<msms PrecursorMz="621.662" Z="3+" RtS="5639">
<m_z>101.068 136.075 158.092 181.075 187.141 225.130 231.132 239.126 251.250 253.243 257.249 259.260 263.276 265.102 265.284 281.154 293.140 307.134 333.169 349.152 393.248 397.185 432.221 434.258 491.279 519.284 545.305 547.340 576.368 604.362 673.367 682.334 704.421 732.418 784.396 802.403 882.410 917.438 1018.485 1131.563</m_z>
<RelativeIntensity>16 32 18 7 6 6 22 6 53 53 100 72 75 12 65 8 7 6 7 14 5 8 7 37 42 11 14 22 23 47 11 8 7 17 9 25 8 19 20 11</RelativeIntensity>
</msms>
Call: [+304.2071]-EGLQLTDEQLQER
Probability correct: 99%
PTMs: a TMTpro tag on the N-terminus | Chemical formula: C72[13C]7H132N20[15N]2O29 | Calculated mass: 1861.9706 Da | Explained intensity: 32% | Backbone bonds with an ion: 10 of 12
Fragment assignments: 158.092 = y1-NH3, 432.221 = y3, 434.258 = b1, 491.279 = b2, 545.305 = y4, 576.368 = a3, 604.362 = b3, 673.367 = y5, 732.418 = b4, 784.396 = y6-H2O, 802.403 = y6, 917.438 = y7, 1018.485 = y8, 1131.563 = y9

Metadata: Sample origin: Cricetulus griseus. Recorded for this sample: run type: fraction series; strain: CHO-K1 GS; material: cells; extract: tryptic peptides, high pH reversed-phase fraction; fraction: fraction 1. Proteolysis was carried out with trypsin. Measured on timsTOF Pro.